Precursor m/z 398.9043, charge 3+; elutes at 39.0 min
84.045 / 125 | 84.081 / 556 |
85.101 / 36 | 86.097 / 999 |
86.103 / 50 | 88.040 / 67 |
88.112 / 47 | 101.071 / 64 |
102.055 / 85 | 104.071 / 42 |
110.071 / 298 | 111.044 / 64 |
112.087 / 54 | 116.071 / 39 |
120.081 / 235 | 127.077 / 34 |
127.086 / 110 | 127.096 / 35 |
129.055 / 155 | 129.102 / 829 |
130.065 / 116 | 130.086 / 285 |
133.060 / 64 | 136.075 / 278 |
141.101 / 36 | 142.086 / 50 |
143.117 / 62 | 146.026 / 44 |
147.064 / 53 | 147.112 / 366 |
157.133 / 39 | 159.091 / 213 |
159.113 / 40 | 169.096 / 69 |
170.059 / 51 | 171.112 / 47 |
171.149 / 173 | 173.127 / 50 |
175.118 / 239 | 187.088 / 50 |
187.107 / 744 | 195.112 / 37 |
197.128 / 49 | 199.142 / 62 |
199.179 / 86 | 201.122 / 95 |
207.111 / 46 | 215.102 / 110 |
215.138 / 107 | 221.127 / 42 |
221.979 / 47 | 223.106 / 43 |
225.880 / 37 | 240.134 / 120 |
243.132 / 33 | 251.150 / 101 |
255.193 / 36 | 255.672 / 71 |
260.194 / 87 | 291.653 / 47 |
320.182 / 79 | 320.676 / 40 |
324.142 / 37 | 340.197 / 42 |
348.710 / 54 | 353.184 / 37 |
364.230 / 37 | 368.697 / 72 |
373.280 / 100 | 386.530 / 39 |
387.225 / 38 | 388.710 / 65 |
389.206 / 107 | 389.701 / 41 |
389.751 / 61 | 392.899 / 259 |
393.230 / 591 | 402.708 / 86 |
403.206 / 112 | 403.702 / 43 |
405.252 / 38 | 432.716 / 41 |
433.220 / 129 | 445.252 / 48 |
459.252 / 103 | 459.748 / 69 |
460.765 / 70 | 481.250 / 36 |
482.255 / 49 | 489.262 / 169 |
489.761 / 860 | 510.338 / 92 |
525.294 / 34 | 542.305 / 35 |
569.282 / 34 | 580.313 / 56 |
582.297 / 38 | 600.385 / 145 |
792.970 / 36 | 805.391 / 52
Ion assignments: 147.11 y1+, 260.19 y2+, 373.28 y3+, 510.34 y4+, 255.67 y4++, 348.71 y5++, 405.25 y6++, 129.10 y1-H2O+, 130.09 y1-NH3+, 340.20 y5-NH3++, 460.77 y7-H2O++, 240.13 b2-NH3+, 120.08 b2-H2O++, 482.26 b4-NH3+, 805.39 b6-NH3+, 402.71 b6-H2O++, 403.21 b6-NH3++, 459.25 b7-H2O++, 459.75 b7-NH3++, 101.07 a1+, 392.90 precursor-H2O+++, 393.23 precursor-NH3+++, 364.23 HLL internal, 84.05 imm E-H2O, 84.08 imm K-NH3, 86.10 imm L/I, 102.06 imm E, 110.07 imm H, 159.09 imm W
Leading candidate: QKEIWHLLK
Probability: 99%
Formula: C57H91N15O13; Calculated monoisotopic mass: 1193.6921 Da; Error: -0.8 ppm; Bonds covered: 6 of 8; Protein match: Inhibitor of nuclear factor kappa-B kinase subunit alpha (CHUK, O15111); Measured neutral mass: 1193.691 Da

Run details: The sample comes from Homo sapiens. The sample: strain: HEK293; material: cell lysate; extract: GFP-Trap affinity pull-down. Enzyme used for proteolysis: trypsin. Acquisition: HCD on Q Exactive HF-X.